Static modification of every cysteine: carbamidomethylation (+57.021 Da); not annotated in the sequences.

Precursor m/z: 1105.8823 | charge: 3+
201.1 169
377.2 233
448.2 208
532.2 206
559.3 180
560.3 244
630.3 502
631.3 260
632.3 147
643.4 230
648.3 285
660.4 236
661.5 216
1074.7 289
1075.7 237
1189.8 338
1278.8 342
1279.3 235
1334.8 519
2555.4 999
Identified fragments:
2555.4	y22
1334.8	y23++
630.3	b6-H2O
1189.8	y10
1074.7	y9
648.3	b6
560.3	b5-NH3
1075.7	y9 iso1
660.4	y5
643.4	y5-NH3
559.3	b5-H2O
201.1	b2
Sequence: EAFDNAIAELDTLSEESYKDSTLIMQLLR, 60%
Measured neutral mass: 3314.625 Da

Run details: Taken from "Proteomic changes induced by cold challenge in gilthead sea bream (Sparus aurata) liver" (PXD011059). The sample was obtained from Sparus aurata. Experimental condition: material: liver (pool of three fish); time: t0 (start, 18 °C); medium: experimental feed formulation; setting: recirculating aquaculture system tanks; extract: urea/thiourea/CHAPS protein extract, filter-aided tryptic digest. Peptides were generated by digestion with trypsin. Instrument used: Q-Tof Ultima. Fragment masses are of low resolution, good to about 0.5 m/z.